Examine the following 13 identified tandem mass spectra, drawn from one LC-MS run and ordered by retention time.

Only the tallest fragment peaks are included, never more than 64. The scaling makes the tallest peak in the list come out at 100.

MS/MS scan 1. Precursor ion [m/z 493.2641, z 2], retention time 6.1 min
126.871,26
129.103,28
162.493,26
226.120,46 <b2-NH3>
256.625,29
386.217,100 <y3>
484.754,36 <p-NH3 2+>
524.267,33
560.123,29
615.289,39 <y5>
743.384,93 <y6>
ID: NKKNDPNR
Assignment confidence: 90%
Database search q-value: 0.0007

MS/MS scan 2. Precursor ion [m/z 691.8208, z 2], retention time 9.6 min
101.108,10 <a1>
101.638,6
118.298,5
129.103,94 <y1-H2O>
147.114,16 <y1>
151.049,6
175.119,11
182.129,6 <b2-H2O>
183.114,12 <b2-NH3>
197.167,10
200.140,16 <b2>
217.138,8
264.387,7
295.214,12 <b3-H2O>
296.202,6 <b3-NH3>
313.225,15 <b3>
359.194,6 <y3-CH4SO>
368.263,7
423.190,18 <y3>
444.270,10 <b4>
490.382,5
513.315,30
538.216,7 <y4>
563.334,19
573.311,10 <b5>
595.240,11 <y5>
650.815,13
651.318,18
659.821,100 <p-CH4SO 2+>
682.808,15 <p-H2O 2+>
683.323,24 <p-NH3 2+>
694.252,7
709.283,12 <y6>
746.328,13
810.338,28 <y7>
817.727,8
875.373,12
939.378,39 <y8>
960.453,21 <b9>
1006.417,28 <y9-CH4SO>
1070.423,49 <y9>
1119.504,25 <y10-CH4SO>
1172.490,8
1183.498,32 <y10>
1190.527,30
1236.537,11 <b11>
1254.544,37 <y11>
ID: KALMETNGDM(+15.99)EK
Assignment confidence: 99%
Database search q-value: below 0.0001

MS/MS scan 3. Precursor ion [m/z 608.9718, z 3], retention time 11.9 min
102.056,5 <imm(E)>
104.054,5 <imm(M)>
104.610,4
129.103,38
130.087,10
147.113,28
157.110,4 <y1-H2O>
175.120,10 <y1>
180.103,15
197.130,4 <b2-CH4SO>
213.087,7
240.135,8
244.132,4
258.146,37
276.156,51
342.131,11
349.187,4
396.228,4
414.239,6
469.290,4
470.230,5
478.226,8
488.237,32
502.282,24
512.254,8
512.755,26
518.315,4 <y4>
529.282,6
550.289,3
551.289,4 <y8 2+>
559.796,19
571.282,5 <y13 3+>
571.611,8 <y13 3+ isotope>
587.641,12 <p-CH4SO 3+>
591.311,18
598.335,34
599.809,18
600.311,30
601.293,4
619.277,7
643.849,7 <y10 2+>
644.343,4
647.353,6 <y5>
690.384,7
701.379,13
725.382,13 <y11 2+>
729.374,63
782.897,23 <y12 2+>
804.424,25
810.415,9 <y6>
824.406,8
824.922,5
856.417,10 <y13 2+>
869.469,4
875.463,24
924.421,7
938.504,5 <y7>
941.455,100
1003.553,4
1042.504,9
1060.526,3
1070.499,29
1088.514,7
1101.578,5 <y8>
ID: LM(+15.99)DYGKYKYEQSKR
Assignment confidence: 90%
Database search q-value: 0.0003

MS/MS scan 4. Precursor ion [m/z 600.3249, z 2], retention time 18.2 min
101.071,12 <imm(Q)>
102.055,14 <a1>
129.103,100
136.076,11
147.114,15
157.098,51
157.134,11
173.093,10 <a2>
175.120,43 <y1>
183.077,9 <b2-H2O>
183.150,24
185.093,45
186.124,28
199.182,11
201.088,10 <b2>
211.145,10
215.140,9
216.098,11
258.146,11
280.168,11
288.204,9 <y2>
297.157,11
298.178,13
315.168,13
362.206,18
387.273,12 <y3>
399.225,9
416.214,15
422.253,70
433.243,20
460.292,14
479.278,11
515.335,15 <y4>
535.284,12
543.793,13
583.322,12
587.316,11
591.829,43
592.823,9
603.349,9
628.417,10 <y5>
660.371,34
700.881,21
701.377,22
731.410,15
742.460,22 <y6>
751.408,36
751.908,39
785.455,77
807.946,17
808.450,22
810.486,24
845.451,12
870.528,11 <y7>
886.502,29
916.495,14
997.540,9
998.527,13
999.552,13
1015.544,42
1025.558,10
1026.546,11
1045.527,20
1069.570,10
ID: EAEQNLQVIR
Assignment confidence: 90%
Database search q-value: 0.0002
Looks chimeric with: SPLTGGIKEANAGGIASQK/3 at m/z 600.33, with y1 147.114; b2 185.093; b3 298.178; y3 362.206; b4 399.225; y4 433.243; y6 603.349; y7 660.371; y8 731.410; y9 845.451; y11 1045.527

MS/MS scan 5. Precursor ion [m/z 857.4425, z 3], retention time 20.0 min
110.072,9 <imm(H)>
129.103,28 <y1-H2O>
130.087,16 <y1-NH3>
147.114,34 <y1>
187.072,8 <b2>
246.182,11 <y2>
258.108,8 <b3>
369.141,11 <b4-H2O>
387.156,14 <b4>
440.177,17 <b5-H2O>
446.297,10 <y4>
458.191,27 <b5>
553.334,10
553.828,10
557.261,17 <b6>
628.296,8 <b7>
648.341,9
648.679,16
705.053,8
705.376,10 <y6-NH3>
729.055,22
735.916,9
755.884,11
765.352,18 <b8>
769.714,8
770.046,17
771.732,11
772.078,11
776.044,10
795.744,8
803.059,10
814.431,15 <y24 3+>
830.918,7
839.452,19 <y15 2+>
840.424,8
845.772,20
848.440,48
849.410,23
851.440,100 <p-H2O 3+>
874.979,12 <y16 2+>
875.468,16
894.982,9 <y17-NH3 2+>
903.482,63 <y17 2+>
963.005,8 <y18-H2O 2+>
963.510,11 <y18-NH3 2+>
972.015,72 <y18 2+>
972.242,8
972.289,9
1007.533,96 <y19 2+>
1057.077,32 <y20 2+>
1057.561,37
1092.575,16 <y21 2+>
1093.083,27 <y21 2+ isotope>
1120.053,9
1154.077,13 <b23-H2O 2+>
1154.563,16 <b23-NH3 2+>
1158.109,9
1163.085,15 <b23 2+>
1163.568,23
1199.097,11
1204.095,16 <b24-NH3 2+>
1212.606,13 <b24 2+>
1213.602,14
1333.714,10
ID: EGAEAVAHGATGKGNDQVRFELSVK
Assignment confidence: 99%
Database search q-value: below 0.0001

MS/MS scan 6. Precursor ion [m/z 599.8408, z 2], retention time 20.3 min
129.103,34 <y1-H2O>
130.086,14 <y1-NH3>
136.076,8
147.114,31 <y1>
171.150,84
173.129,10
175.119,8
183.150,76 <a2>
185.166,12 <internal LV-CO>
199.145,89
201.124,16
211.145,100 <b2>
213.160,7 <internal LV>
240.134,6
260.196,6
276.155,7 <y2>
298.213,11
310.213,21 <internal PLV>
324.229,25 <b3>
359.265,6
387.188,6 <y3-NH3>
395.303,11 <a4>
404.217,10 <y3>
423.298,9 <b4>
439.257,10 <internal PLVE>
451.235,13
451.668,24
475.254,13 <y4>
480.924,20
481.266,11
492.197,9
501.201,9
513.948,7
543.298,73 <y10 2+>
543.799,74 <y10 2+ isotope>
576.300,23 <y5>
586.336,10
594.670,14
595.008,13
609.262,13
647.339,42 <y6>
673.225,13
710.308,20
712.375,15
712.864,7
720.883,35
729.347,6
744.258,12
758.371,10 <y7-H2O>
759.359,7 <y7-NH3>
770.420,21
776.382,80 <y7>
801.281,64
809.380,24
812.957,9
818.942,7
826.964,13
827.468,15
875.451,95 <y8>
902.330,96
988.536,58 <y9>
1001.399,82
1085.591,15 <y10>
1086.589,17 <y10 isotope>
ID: LPLVEATAQEK
Assignment confidence: 99%
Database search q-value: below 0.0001

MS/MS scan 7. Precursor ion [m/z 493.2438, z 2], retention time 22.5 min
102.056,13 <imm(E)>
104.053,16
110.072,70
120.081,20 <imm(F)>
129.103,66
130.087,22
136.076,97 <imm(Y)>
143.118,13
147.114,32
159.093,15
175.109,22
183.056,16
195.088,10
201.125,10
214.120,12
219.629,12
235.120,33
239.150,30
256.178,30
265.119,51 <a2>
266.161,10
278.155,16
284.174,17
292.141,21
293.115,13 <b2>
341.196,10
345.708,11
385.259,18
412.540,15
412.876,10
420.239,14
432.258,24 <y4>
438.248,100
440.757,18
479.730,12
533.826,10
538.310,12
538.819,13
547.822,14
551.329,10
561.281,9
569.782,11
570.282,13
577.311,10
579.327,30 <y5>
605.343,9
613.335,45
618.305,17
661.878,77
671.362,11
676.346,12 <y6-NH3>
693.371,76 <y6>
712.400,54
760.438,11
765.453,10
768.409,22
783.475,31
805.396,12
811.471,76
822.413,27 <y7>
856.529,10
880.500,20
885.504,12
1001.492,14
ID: YENFSLGR
Assignment confidence: 99%
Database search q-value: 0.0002
Looks chimeric with: VRPGQKVDITLDVLPGHK/4 at m/z 493.79, with y1 147.114; b2 256.178; y2 284.174; y3 341.196; y4 438.248; b5 538.310; y5 551.329; b8 880.500

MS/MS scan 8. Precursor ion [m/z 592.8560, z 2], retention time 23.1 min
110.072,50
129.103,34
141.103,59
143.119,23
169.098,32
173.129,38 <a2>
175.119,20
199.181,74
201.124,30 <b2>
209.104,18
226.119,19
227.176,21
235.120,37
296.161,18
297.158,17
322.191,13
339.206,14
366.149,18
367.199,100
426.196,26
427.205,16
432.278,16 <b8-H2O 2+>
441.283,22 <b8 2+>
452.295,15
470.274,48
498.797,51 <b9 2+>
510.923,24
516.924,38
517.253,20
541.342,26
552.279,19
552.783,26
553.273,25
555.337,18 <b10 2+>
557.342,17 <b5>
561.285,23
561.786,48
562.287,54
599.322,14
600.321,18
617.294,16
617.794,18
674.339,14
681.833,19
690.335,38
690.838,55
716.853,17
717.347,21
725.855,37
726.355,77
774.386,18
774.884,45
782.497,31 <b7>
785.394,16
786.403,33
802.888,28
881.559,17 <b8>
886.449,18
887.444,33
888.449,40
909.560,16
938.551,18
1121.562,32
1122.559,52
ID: SLSRLPKVDLG
Assignment confidence: 90%
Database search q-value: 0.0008

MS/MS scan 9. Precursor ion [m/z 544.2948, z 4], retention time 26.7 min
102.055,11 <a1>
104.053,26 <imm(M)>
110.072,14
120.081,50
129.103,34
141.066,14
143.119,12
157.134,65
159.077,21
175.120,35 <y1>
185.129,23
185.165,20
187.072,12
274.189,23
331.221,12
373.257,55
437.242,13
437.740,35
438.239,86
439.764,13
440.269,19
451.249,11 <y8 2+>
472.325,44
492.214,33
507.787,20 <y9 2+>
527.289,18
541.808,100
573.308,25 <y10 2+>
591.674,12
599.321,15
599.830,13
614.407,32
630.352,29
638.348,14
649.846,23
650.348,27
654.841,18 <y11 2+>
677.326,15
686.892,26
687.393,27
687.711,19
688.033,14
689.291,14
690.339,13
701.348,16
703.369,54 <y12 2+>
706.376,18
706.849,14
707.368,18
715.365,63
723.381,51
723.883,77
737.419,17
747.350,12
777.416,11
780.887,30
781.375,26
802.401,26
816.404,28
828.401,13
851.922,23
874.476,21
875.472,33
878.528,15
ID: EAQAQKIPYMLVVGDREAR
Assignment confidence: 90%
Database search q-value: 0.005

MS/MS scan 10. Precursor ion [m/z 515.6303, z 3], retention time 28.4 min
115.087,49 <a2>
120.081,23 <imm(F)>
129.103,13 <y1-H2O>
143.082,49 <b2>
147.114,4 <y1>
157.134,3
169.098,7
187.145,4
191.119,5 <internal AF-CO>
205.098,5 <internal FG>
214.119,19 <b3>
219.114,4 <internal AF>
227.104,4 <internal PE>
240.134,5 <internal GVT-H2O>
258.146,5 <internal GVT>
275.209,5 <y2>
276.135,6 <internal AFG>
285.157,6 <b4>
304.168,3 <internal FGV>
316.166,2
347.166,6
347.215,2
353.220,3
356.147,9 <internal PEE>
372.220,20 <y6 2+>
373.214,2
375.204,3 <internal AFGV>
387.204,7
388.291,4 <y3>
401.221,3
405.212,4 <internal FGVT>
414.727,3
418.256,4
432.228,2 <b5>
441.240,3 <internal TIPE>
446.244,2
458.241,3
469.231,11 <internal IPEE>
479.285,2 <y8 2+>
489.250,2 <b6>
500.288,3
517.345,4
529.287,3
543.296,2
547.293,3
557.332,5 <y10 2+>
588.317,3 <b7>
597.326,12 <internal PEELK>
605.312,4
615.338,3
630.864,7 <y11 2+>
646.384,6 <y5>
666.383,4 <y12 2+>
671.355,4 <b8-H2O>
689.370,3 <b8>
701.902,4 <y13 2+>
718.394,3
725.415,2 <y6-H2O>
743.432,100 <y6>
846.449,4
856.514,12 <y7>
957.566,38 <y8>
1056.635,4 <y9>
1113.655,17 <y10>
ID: AAAAFGVTIPEELKK
Assignment confidence: 99%
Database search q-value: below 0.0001

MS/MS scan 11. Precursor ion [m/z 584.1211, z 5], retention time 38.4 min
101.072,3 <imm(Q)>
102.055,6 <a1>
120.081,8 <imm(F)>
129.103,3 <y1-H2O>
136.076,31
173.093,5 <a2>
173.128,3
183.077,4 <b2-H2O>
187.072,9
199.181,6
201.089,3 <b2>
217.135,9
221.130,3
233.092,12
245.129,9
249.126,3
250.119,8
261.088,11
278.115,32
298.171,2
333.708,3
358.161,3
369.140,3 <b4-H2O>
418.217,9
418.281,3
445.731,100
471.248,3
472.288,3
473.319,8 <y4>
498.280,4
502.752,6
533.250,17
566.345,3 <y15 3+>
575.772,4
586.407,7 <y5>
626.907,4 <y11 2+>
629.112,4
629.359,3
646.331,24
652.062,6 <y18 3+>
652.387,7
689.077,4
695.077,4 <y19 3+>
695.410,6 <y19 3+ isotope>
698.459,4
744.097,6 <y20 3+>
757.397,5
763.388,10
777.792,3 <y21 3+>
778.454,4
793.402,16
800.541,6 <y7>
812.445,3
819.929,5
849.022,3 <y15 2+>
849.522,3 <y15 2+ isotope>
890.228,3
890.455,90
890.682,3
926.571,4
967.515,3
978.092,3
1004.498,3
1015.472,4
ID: EAGEQATFETGVHGLHPELITLLGRLK
Assignment confidence: 90%
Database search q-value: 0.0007

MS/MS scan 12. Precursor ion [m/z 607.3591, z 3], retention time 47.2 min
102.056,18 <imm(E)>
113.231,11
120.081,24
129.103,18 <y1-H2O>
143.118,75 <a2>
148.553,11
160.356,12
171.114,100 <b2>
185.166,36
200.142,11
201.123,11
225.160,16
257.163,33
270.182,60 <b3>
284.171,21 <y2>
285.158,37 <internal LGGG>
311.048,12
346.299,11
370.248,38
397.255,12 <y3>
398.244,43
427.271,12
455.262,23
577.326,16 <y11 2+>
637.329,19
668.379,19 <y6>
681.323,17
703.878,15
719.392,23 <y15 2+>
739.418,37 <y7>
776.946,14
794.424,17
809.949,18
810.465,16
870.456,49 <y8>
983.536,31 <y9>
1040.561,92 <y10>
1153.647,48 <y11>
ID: AVVLGGGIIGLMAAEALHK
Assignment confidence: 99%
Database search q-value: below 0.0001

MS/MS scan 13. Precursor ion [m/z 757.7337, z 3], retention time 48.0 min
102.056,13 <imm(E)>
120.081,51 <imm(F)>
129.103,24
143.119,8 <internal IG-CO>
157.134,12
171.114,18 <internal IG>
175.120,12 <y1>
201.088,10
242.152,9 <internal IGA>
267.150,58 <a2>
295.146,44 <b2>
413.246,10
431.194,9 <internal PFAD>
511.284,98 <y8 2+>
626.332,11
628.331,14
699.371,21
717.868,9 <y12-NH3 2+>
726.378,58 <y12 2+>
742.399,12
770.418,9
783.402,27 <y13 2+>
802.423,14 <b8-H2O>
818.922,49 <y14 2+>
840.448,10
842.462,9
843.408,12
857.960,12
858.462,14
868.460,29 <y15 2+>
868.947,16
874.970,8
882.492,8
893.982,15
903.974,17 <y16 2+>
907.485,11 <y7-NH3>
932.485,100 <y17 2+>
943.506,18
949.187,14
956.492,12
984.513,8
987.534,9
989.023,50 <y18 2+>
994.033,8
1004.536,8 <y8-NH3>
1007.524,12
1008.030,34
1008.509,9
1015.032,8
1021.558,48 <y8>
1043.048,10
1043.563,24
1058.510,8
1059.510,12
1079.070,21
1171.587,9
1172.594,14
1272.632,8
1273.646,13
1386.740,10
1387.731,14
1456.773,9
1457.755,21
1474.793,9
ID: FFIGAVANPFADPFEFRVAR
Assignment confidence: 90%
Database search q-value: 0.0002

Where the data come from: The specimen is from Desulfofundulus sp. TPOSR. Cleavage enzyme: trypsin. The fragmentation method was HCD, and the measurements were made on Orbitrap Exploris 480.